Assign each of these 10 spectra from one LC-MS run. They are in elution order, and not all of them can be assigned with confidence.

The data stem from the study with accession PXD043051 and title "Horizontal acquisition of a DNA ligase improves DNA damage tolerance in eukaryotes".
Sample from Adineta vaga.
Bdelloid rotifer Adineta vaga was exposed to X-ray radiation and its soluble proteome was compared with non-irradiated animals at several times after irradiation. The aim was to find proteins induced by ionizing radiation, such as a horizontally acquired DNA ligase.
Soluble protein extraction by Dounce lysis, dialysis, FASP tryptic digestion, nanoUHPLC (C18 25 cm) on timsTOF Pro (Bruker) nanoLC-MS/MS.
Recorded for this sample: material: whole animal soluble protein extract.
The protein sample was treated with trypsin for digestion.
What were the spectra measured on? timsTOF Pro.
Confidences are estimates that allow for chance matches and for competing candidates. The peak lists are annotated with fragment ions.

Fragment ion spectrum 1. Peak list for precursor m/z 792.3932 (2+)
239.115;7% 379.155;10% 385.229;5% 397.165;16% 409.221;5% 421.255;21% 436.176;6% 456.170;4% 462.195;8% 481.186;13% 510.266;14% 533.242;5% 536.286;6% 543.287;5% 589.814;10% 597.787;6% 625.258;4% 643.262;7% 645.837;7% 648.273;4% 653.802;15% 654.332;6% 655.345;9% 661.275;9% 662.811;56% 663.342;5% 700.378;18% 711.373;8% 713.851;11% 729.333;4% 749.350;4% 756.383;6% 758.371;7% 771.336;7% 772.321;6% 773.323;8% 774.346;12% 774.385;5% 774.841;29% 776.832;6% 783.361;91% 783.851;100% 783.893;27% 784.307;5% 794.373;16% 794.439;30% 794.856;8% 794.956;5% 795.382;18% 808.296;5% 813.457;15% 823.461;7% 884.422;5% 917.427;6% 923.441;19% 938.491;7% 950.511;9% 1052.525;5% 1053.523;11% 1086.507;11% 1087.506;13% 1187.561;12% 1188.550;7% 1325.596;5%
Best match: no confident match

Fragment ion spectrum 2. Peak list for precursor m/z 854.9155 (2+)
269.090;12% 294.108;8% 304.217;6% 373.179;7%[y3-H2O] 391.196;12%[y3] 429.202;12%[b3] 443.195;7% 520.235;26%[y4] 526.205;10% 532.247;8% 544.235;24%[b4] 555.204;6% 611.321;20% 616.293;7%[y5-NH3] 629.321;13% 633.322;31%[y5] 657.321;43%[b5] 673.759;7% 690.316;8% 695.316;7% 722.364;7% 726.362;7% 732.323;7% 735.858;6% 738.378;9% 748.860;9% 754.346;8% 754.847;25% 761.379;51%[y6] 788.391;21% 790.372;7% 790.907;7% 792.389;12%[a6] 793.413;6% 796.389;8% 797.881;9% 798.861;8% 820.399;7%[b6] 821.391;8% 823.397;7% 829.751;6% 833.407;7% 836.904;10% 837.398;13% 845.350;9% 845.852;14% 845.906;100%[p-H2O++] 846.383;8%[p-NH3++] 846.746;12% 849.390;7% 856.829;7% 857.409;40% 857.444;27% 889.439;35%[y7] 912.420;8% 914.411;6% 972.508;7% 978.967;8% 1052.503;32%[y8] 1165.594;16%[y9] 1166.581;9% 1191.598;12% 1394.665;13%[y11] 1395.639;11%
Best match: EK[Carbamidomethyl]NDIYQQLESER
Chance of being right: 60%
Other contenders: [Carbamidomethyl]-EKNDIYQQLESER (5%)
The doubt is over which residue is modified.

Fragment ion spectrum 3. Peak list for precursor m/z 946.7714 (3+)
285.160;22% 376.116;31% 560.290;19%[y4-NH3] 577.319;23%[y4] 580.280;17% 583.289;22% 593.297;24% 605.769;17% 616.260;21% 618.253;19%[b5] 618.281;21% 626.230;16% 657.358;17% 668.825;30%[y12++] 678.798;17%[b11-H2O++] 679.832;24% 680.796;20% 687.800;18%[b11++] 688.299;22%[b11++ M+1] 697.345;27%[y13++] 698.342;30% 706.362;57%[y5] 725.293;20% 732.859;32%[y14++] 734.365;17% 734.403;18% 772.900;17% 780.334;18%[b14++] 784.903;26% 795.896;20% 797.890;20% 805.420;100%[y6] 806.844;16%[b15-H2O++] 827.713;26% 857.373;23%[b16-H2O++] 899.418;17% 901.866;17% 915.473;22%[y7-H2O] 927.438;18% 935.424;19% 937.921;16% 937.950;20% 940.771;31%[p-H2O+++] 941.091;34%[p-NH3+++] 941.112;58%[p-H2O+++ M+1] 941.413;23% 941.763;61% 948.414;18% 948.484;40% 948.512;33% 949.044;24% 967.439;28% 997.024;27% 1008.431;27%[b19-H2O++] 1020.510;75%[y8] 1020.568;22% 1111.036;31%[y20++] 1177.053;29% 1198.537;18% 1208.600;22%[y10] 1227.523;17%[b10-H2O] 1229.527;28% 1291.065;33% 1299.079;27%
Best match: ELDEMNDRLEEAGGATSSQVEMNK[Carbamidomethyl]K
Chance of being right: 35%
Other contenders: -

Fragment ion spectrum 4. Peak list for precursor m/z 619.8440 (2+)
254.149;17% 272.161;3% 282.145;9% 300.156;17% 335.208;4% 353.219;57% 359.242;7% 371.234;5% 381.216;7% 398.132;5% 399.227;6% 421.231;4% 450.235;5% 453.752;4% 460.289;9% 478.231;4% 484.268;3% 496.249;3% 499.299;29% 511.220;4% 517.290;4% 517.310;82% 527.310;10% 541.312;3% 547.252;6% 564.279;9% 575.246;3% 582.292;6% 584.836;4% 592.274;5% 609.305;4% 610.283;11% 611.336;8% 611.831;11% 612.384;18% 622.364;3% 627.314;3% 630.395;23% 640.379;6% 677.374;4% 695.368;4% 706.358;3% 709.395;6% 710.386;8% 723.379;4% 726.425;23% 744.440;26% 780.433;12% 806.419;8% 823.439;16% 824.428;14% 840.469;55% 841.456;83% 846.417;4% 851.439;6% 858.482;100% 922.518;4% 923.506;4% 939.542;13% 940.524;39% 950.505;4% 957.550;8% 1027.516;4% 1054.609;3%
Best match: no peptide assigned

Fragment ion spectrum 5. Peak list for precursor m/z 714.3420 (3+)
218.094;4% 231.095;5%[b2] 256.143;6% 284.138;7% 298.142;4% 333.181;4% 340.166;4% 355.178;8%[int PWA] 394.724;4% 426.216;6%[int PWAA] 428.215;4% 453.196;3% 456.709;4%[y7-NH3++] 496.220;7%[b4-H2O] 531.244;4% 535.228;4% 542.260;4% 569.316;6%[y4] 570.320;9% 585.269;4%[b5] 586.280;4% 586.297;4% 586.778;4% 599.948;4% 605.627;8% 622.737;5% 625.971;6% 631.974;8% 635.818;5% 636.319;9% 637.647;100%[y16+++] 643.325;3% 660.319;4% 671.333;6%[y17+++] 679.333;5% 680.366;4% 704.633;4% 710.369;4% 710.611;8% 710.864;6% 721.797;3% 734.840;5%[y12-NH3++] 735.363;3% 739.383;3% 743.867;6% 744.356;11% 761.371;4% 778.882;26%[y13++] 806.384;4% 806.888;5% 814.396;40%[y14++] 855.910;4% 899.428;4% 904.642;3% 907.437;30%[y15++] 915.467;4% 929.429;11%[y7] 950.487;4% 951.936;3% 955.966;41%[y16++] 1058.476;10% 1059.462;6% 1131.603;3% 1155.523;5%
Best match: ETPWAAESVIQNMDKD[Methyl]HR
Chance of being right: 30%
Other contenders: ETPWAAESVIQNMDK[Methyl]DHR (5%)
The doubt is over which residue is modified.

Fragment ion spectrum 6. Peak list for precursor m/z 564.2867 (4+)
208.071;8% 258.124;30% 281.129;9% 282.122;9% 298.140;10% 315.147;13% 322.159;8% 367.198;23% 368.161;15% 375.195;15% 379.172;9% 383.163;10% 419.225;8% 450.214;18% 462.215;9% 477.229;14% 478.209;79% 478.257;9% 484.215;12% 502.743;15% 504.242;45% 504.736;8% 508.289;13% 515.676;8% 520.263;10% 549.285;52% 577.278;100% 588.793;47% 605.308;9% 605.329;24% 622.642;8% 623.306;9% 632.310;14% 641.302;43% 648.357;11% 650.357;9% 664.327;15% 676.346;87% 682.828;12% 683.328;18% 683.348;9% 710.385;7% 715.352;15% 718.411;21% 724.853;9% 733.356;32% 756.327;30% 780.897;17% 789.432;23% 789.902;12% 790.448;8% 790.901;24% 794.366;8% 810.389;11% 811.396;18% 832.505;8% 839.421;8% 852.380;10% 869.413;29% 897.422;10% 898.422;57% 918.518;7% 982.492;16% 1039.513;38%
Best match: no peptide assigned

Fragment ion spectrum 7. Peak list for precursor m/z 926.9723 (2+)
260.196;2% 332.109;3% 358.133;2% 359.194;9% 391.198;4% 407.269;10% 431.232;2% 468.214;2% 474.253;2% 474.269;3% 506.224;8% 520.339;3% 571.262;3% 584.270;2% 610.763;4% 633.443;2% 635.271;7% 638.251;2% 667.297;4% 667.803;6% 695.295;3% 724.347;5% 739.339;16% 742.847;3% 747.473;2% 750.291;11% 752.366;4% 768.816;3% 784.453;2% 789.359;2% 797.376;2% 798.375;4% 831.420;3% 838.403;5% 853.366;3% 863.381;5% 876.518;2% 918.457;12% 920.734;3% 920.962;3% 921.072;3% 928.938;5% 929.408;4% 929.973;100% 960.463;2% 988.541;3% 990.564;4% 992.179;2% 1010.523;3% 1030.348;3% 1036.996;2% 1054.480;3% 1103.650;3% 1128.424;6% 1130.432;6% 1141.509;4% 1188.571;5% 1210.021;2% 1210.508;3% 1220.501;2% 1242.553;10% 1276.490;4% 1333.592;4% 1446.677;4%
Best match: unidentified

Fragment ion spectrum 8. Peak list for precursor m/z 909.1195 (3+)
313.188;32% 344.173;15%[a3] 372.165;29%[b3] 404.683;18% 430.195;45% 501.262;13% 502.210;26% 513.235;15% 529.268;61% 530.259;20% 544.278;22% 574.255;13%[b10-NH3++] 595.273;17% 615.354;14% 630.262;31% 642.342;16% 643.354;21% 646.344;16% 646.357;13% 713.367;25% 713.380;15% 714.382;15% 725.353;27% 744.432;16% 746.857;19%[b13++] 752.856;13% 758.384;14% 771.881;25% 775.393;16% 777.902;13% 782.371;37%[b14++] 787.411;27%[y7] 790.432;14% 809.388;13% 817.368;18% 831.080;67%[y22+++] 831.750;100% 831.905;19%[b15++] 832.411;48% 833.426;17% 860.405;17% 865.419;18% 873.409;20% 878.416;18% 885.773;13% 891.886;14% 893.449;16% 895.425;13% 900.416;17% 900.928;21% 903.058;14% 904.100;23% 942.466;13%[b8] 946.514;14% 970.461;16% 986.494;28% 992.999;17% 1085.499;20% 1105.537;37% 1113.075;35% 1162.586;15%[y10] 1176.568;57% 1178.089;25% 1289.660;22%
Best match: AYHEQLTVAEITNAVFEPANQMVK with a sodium ion in place of a proton (+21.982 Da) (unlocalised)
Chance of being right: 40%
Other contenders: -

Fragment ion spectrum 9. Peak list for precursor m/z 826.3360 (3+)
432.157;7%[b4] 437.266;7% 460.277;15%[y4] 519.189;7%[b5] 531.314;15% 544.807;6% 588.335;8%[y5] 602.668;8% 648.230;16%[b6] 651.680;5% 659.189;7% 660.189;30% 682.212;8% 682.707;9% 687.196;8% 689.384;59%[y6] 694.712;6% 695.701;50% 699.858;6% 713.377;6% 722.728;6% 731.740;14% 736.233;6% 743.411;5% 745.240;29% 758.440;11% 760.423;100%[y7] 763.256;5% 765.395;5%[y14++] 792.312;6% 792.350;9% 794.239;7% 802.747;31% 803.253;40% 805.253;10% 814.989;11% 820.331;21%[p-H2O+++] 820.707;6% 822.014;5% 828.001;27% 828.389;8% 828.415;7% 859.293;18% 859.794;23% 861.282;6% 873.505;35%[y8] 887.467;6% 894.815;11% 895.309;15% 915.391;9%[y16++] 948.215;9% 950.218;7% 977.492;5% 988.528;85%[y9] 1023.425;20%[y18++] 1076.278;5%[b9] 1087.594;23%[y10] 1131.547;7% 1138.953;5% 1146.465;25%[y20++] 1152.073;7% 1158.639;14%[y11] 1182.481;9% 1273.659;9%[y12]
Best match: NADMSEDM[Oxidation]QQDAVDIATQALEK plus a calcium ion in place of two protons (+37.947 Da), site not determined
Chance of being right: 90%
Other contenders: -

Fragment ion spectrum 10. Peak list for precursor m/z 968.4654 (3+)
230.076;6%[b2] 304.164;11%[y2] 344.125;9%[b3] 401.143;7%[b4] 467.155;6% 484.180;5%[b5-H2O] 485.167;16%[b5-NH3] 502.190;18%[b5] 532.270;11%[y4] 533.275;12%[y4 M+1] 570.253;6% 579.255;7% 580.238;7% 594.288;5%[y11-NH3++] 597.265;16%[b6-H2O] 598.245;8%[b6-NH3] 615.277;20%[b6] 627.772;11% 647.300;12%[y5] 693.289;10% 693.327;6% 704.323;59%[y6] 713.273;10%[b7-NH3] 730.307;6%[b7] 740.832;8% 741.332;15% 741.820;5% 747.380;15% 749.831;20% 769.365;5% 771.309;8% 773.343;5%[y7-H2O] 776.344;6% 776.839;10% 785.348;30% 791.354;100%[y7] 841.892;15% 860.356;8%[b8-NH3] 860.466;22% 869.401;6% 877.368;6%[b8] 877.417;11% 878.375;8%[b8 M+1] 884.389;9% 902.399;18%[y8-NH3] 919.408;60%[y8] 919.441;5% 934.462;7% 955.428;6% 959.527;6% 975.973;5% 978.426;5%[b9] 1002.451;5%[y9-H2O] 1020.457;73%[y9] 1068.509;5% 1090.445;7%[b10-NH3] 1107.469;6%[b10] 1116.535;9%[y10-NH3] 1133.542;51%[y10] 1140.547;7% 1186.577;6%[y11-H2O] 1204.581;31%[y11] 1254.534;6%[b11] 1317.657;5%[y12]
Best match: DNNGTIDFTEFM[Oxidation]LAIALTQSGDLDER picked at isotope +1
Chance of being right: 90%
Other contenders: -
Chemical formula: C123H192N32O47S | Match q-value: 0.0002 | Order taken from the database: D1-N2, M12-A14, L23-D24, E25-R26